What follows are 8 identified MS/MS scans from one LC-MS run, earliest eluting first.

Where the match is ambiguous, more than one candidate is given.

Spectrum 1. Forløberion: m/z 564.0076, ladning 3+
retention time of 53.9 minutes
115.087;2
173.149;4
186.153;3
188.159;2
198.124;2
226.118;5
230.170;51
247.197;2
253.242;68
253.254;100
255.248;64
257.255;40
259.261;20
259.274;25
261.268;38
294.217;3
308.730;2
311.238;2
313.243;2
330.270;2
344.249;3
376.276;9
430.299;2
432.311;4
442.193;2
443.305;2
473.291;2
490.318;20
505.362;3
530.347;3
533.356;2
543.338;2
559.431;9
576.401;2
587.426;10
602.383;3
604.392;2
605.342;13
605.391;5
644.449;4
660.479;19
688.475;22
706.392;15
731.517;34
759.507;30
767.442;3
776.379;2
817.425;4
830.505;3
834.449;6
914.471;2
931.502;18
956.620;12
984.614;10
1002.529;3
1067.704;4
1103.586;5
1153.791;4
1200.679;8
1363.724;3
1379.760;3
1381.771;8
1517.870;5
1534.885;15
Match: (+229.16)-K(+229.16)TAPQTDNK(+229.16) 99%
Precursor mass error: -1.2 ppm | Share of listed intensity explained: 39% | Bonds covered: 8 of 8 | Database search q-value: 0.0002 | Protein's organism: Mytilus galloprovincialis
Ion assignments: 230.17 whole tag | 294.22 b1^2 | 376.28 y1 | 442.19 internal PQTD | 473.29 y2-NH3 | 490.32 y2 | 543.34 b6^2 | 559.43 a1 | 587.43 b1 | 605.34 y3 | 660.48 a2 | 688.48 b2 | 706.39 y4 | 731.52 a3 | 759.51 b3 | 817.43 y5-NH3 | 834.45 y5 | 914.47 y6-NH3 | 931.50 y6 | 956.62 a5 | 984.61 b5 | 1002.53 y7 | 1103.59 y8

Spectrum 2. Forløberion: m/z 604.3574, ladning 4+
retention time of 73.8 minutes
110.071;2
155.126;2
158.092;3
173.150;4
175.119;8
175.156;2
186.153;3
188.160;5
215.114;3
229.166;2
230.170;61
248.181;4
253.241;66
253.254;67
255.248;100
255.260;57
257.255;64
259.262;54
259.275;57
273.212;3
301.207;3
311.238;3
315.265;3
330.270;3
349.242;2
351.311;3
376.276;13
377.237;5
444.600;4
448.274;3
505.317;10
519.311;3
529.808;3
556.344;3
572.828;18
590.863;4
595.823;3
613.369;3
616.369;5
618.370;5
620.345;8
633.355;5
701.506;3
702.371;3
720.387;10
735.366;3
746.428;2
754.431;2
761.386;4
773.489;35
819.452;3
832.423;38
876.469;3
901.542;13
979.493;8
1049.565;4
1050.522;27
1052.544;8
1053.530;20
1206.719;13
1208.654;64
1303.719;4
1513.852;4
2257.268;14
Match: (+229.16)-AK(+229.16)DQPLNK(+229.16)PDDEK(+229.16) 90%
Precursor mass error: +0.7 ppm | Share of listed intensity explained: 21% | Bonds covered: 10 of 12 | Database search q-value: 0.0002
Ion assignments: 230.17 whole tag | 273.21 a1 | 301.21 b1 | 376.28 y1 | 505.32 y2 | 556.34 b6^2 | 613.37 b7^2 | 620.35 y3 | 735.37 y4 | 773.49 b3 | 832.42 y5 | 901.54 b4 | 1303.72 y7 | 1513.85 y9

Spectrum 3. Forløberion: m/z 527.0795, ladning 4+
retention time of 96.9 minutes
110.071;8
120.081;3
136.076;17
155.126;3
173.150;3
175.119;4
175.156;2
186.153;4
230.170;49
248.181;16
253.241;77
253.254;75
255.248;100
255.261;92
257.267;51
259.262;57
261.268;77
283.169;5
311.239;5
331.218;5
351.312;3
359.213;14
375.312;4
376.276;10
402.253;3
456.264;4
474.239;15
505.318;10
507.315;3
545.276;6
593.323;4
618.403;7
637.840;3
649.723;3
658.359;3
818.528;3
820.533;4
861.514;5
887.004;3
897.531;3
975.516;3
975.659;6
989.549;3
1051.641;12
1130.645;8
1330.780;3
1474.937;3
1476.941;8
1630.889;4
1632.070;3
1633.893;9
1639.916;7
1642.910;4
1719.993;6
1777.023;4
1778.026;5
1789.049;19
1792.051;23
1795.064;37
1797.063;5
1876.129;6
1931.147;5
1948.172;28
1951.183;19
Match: (+229.16)-EDALK(+229.16)DK(+229.16)IEK(+229.16) 90%
Precursor mass error: -1.2 ppm | Share of listed intensity explained: 14% | Bonds covered: 8 of 9 | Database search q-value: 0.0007
Ion assignments: 230.17 whole tag | 331.22 a1 | 359.21 b1 | 376.28 y1 | 474.24 b2 | 505.32 y2 | 545.28 b3 | 618.40 y3 | 658.36 b4 | 975.66 y4 | 1130.65 b6 | 1632.07 y8

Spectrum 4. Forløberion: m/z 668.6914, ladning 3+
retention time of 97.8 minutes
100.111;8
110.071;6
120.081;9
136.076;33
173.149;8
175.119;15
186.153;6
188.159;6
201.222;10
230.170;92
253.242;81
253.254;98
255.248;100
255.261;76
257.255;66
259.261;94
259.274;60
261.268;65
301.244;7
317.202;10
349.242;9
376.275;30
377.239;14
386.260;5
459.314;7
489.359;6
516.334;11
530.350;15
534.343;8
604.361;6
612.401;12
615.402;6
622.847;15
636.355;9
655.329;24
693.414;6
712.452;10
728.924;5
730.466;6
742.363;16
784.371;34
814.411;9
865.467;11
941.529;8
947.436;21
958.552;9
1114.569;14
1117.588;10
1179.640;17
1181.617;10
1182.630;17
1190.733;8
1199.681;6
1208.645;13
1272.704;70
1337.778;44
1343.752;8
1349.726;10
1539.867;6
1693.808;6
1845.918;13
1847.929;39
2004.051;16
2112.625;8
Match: (+229.16)-FYDEYVNNTPK(+229.16)R 90%
Precursor mass error: +0.3 ppm | Share of listed intensity explained: 22% | Bonds covered: 7 of 11 | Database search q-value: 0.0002 | Protein's organism: Mytilus galloprovincialis
Ion assignments: 120.08 Imm-F | 136.08 Imm-Y | 175.12 y1 | 230.17 whole tag | 349.24 a1 | 377.24 b1 | 612.40 y3-NH3 | 655.33 b3 | 730.47 y4 | 784.37 b4 | 814.41 y11^2 | 941.53 y6-NH3 | 947.44 b5 | 958.55 y6 | 1349.73 y9 | 2004.05 prec

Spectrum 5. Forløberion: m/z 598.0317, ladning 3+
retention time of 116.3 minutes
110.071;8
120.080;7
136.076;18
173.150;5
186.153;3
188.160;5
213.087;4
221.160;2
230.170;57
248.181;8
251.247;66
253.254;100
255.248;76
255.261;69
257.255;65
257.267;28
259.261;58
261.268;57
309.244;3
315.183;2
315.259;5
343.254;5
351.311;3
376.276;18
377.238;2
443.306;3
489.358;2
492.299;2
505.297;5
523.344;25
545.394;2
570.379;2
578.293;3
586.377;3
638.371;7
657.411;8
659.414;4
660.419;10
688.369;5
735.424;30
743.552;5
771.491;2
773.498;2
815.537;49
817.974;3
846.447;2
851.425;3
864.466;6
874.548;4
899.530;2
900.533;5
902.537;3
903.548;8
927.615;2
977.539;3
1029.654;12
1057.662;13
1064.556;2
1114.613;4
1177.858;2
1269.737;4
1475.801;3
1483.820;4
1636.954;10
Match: (+229.16)-LK(+229.16)DIEPDFK(+229.16) 99%
Precursor mass error: -1.0 ppm | Share of listed intensity explained: 24% | Bonds covered: 7 of 8 | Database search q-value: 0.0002
Ion assignments: 120.08 Imm-F | 230.17 whole tag | 315.26 a1 | 343.25 b1 | 376.28 y1 | 523.34 y2 | 638.37 y3 | 735.42 y4 | 815.54 b3 | 864.47 y5 | 1057.66 b5 | 1269.74 b7

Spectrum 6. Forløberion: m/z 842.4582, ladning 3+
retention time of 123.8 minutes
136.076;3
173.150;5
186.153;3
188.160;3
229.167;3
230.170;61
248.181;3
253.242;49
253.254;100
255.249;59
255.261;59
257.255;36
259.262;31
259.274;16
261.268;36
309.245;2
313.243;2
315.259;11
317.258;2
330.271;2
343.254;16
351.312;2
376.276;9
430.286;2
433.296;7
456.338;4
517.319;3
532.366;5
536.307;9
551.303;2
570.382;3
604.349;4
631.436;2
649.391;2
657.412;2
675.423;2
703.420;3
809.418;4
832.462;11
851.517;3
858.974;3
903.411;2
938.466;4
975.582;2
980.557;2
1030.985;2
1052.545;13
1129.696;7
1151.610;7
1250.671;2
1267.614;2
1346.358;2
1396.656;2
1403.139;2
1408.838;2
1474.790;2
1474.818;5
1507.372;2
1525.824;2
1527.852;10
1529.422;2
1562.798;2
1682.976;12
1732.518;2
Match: (+229.16)-LLNSK(+229.16)DEESLEC(+57.02)LC(+57.02)K(+229.16) 90%
Precursor mass error: +1.7 ppm | Share of listed intensity explained: 22% | Bonds covered: 12 of 14 | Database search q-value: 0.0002
Ion assignments: 230.17 whole tag | 315.26 a1 | 343.25 b1 | 376.28 y1 | 456.34 b2 | 536.31 y2 | 570.38 b3 | 649.39 y3 | 657.41 b4 | 809.42 y4 | 858.97 b11^2 | 938.47 y5 | 1129.70 b6 | 1267.61 y8 | 1396.66 y9 | 1474.82 b9

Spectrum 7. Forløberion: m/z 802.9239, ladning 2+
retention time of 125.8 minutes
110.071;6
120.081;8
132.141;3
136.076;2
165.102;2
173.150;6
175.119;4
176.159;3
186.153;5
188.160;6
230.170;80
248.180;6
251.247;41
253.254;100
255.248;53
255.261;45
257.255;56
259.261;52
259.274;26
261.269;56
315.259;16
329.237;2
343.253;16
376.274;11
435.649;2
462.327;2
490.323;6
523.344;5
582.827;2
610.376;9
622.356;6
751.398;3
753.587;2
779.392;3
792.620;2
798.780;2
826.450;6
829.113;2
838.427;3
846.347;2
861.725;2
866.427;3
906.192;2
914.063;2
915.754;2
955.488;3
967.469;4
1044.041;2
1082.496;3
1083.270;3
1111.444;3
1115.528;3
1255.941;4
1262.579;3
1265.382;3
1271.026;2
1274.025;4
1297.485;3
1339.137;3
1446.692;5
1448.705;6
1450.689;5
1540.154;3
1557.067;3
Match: (+229.16)-LFC(+57.02)ESESFK(+229.16) 90%
Precursor mass error: +0.7 ppm | Share of listed intensity explained: 25% | Bonds covered: 8 of 8 | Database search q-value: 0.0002 | Protein's organism: Mytilus galloprovincialis
Ion assignments: 120.08 Imm-F | 230.17 whole tag | 315.26 a1 | 343.25 b1 | 376.27 y1 | 462.33 a2 | 490.32 b2 | 523.34 y2 | 610.38 y3 | 622.36 a3 | 751.40 a4 | 779.39 b4 | 826.45 y5 | 838.43 a5 | 866.43 b5 | 955.49 y6 | 1082.50 b7 | 1115.53 y7 | 1262.58 y8

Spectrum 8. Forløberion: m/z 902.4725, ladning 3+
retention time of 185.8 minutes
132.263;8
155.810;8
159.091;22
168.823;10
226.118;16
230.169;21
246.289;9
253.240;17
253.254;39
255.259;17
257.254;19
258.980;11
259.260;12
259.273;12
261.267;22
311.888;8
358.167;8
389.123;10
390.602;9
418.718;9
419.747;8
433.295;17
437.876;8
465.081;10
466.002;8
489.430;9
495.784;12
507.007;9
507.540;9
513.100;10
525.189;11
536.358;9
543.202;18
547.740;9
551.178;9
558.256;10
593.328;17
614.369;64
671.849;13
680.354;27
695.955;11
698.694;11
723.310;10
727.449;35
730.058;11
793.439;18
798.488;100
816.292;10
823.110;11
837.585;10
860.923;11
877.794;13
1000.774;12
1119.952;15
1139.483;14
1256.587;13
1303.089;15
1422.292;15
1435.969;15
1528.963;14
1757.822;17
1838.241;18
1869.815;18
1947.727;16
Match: (+229.16)-GVLDIAWC(+57.02)PQDSDLLLSC(+57.02)GK(+229.16) 90%
Precursor mass error: -0.5 ppm | Share of listed intensity explained: 34% | Bonds covered: 7 of 19 | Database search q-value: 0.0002 | Protein's organism: Mytilus galloprovincialis
Ion assignments: 159.09 Imm-W | 230.17 whole tag | 433.30 y2 | 543.20 internal PQDSD | 593.33 y3 | 614.37 b4 | 680.35 y4 | 727.45 b5 | 793.44 y5 | 798.49 b6

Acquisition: The sample comes from Mytilus galloprovincialis. Protein extraction, acetone precipitation, TCEP reduction, iodoacetamide alkylation, trypsin digestion, TMT10plex labelling, multiplexing and pre-fractionation into 8 fractions; LC-ESI-MS/MS on an LTQ Orbitrap Elite. The sample: material: oocytes; multiplexed conditions: seawater control, DMSO 1.5 M, ethylene glycol 1.5 M, each cryoprotectant with flash freezing or monitored slow freezing; fraction: 5. The protease here was trypsin. Instrument of acquisition: LTQ Orbitrap Elite.